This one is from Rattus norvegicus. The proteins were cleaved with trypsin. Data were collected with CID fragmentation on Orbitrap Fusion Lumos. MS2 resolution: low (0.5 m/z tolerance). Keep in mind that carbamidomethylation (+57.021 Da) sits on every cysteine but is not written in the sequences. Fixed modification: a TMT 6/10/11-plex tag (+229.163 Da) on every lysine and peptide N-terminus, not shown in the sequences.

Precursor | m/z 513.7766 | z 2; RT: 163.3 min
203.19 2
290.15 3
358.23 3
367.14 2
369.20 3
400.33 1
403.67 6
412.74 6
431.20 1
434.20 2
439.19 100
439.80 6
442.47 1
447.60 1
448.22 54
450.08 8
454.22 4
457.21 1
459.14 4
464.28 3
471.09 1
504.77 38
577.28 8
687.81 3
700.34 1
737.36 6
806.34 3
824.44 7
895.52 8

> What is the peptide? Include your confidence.
#1 YAICSAL, 0.99

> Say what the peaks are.
y2 (203.19), y3 (290.15), y4 (450.08), b2 (464.28), precursor-H2O^2 (504.77), b3 (577.28), b4 (737.36), b5-H2O (806.34), b5 (824.44), b6 (895.52)

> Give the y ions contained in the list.
y2, y3 and y4.

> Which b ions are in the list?
b2, b3, b4, b5 and b6.

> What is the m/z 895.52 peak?
The identity of the m/z 895.52 peak is b6: the first 6 residues (YAICSA), charge 1+.